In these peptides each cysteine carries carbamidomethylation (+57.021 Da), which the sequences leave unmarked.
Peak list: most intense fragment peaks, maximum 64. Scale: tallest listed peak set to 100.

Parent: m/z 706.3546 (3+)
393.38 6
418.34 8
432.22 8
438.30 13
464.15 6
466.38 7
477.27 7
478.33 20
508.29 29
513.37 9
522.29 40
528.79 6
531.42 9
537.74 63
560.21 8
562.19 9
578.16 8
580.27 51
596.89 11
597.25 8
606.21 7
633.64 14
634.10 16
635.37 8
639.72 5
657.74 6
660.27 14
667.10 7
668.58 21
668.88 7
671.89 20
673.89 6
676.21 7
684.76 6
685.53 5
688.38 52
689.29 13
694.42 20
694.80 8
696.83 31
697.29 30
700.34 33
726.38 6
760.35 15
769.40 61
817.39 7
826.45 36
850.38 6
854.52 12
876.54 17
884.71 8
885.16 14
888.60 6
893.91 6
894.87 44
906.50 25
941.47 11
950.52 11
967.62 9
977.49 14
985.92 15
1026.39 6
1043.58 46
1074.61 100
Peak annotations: 418.34 is y_4; 438.30 is a_4; 466.38 is b_4; 522.29 is b_9++; 528.79 is y_10-H2O++; 531.42 is y_5; 537.74 is y_10++; 580.27 is b_5; 660.27 is b_6-NH3 or y_6; 700.34 is p-H2O+++; 760.35 is b_7-H2O or y_14-H2O++; 769.40 is y_14++; 826.45 is y_15++; 850.38 is b_15++; 876.54 is y_8; 885.16 is b_16-H2O++; 893.91 is b_16++; 894.87 is y_16++; 906.50 is b_8; 941.47 is b_17-H2O++; 985.92 is b_18++; 1043.58 is b_9; 1074.61 is y_10
Candidate peptides:
1) LSQHNPTQHPTSEELSIAK | almost certain
Formula: C90H145N27O32; Backbone bonds with an ion: 10 of 18; Source protein: Small COPII coat GTPase SAR1 (AB1Y20_008458, A0AB34IT72); Taxon: Prymnesium parvum

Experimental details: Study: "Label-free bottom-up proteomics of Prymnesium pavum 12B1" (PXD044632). Taxonomy: Prymnesium parvum. Sample conditions: strain: 12B1; material: lyophilized cell pellet; extract: tryptic peptides (urea/SDS lysate). The digesting enzyme was trypsin. Spectra were acquired by CID fragmentation; the instrument was Orbitrap Fusion. MS2 resolution: low (0.5 m/z tolerance).